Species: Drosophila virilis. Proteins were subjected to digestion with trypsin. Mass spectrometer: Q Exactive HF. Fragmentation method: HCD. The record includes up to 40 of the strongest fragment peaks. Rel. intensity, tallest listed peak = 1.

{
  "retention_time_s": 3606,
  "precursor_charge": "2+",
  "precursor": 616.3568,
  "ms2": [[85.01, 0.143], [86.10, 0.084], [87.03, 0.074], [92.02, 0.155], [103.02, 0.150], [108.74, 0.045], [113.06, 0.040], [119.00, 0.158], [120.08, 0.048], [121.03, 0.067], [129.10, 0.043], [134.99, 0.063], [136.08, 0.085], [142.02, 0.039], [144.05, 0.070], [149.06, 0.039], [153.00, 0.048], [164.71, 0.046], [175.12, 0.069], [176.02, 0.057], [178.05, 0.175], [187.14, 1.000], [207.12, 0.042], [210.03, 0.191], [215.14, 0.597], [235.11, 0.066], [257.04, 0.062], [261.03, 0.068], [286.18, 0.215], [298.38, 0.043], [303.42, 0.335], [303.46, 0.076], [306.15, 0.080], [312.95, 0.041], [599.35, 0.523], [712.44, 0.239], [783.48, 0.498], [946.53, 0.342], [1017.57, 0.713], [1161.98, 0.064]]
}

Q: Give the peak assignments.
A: 175.12 [y1], 599.35 [y5], 712.44 [y6], 783.48 [y7], 946.53 [y8], 1017.57 [y9], 215.14 [b2], 286.18 [b3], 187.14 [a2], 207.12 [internal-AY-CO], 235.11 [internal-AY], 306.15 [internal-AYA], 86.10 [imm(L/I)], 136.08 [imm(Y)]

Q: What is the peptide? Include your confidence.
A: TLAYALPVVER
Conf.: very high
Runners-up: none close

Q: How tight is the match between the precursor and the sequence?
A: The calculated m/z equals 616.3559; accordingly, the error equals +1.5 ppm.

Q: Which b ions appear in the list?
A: b2 and b3.

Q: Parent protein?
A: ATP-dependent RNA helicase (Dvir\GJ19298, B4M1G4), residues 314 to 324.

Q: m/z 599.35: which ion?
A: m/z 599.35 is identified as y5, representing the last 5 residues (PVVER), charge 1+.